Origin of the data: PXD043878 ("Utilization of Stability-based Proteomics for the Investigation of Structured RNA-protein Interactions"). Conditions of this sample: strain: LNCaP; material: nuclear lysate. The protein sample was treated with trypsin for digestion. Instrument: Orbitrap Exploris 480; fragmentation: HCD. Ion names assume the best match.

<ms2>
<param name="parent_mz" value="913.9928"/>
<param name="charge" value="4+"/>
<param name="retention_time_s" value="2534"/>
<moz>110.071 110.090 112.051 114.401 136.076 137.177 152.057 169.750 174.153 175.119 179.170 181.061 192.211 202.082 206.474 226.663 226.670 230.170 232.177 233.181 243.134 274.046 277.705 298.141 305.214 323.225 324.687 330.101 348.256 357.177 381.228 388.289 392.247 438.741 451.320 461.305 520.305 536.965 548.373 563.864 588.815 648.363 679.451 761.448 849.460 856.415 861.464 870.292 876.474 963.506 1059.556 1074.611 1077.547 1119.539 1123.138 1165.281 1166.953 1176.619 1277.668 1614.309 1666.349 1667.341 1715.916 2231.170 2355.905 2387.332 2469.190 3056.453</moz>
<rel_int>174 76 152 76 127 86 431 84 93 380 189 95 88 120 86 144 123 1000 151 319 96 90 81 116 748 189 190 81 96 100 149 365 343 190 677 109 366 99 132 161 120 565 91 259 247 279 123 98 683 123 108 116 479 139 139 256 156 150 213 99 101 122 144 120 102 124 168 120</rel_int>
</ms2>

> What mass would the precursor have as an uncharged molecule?
3651.942 Da; that is (m/z − 1.00728) times 4.

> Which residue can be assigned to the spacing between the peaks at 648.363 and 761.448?
The gap amounts to 113.085; the matching residue is leucine or isoleucine (L/I) at residue mass 113.084.

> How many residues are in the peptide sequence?
21 residues in total.

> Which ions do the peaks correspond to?
451.320: y1 +K[TMTpro], 563.864: y4++ +GWK[TMTpro], 1715.916: y9, 1074.611: y10++ +K[TMTpro], 1123.138: y11++ +P, 392.247: b1 +[TMTpro]-S, 520.305: b2 +Q, 648.363: b3 +Q, 761.448: b4 +L, 876.474: b5 +D, 963.506: b6 +S, 1077.547: b7 +N, 1176.619: b8 +V, 1277.668: b9 +T, 849.460: y9-H2O++, 357.177: internal-QLD, 861.464: internal-PK[TMTpro]SED, 305.214: tag ion

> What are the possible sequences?
[TMTpro]-SQQLDSNVTMPK[TMTpro]SEDEEGWK[TMTpro]K[TMTpro]
ID confidence: firm

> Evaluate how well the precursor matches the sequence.
With a calculated m/z of 913.9963, the error comes to -3.8 ppm.

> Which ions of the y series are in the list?
y1, y4, y9, y10 and y11.

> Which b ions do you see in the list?
b1, b2, b3, b4, b5, b6, b7, b8 and b9.